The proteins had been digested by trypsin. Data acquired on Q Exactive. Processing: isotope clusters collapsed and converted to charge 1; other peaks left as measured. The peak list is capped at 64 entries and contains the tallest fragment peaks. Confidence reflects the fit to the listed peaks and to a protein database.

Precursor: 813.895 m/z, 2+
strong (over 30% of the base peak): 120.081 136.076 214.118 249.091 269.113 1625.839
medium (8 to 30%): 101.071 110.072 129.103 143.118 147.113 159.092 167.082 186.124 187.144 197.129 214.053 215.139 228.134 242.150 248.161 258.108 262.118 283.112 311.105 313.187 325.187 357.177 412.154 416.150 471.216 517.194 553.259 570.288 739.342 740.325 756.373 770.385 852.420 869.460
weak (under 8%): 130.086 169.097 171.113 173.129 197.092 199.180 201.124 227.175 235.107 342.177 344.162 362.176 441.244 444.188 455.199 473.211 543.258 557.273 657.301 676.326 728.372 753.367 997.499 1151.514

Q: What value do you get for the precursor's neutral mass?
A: Applying (m/z − 1.00728) × 2 yields 1625.775 Da.

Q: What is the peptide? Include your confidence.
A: VNVQEWLQLTM(ox)YS - 99%

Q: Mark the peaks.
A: Q immonium (101.07) | Y immonium (136.08) | W immonium (159.09) | a2 (186.12) | internal LT-CO (187.14) | b2-NH3 (197.09) | internal LT-H2O (197.13) | b2 (214.12) | internal LT (215.14) | internal VQ (228.13) | internal LQ (242.15) | internal TM(ox) (249.09) | internal QE (258.11) | y2 (269.11) | internal M(ox)Y-CO (283.11) | internal M(ox)Y (311.11) | b3 (313.19) | internal NVQ (342.18) | internal LTM(ox)-H2O (344.16) | internal VQE (357.18) | internal LTM(ox) (362.18) | internal TM(ox)Y (412.15) | y3 (416.15) | b4 (441.24) | internal QEW (444.19) | internal NVQE (471.22) | y4 (517.19) | internal VQEW (543.26) | b5-NH3 (553.26) | internal QEWL (557.27) | b5 (570.29) | a6 (728.37) | b6-NH3 (739.34) | y6-H2O (740.33) | b6 (756.37) | b7-NH3 (852.42) | b7 (869.46) | b8 (997.50)

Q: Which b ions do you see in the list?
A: b2, b3, b4, b5, b6, b7 and b8.

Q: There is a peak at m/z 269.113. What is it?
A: The annotation at m/z 269.113 is y2, which stands for the last 2 residues (YS), charge 1+.